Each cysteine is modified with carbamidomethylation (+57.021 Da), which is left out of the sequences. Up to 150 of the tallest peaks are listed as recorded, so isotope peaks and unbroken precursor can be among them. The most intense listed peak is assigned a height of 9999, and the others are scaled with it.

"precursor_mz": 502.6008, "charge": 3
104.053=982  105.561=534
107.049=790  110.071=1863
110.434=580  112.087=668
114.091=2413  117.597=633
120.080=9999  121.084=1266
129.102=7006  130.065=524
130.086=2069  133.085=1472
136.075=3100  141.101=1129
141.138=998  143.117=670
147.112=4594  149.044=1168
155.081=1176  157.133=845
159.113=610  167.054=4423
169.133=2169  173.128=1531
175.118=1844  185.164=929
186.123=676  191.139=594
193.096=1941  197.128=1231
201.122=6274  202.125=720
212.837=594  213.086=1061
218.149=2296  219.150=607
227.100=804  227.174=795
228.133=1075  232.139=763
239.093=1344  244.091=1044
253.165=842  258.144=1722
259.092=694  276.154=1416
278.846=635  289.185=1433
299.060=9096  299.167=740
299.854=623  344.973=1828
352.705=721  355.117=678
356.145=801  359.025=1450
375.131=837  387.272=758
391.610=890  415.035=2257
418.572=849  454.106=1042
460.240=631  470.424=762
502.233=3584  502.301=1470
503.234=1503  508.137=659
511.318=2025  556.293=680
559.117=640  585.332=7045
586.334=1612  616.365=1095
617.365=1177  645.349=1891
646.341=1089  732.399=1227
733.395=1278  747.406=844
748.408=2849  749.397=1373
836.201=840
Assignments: 120.080 [Imm-F] | 585.332 [b5] | 129.102 [y1-18] | 201.122 [y2-17] | 147.112 [y1] | 218.149 [y2] | 130.086 [y1-17] | 645.349 [y6] | 586.334 [b5 M+1] | 289.185 [y3] | 121.084 [Imm-F M+1] | 732.399 [b6] | 253.165 [b2-17] | 202.125 [y2-17 M+1] | 112.087 [Imm-R-17] | 219.150 [y2 M+1]
Sequence: IRVTDFEENLAAK
P(correct): 0.99
Backbone bonds with an ion: 6 of 12
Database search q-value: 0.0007
Source protein: Nucleotidyl transferase AbiEii/AbiGii toxin family protein (NITMOv2_3122, A0A0K2GEZ1)
Residues: 213-225

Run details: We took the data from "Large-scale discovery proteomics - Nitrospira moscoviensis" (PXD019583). Origin (species): Nitrospira moscoviensis. Sample details: run type: fraction series; strain: M-1; genome: NZ_CP011801.1; material: cells; medium: NOB mineral salts medium with nitrite; setting: membrane bioreactor, steady state; extract: soluble protein fraction, high pH reversed-phase fractionated; fraction: high pH fraction 4. Proteolysis: trypsin. Instrument: Q Exactive.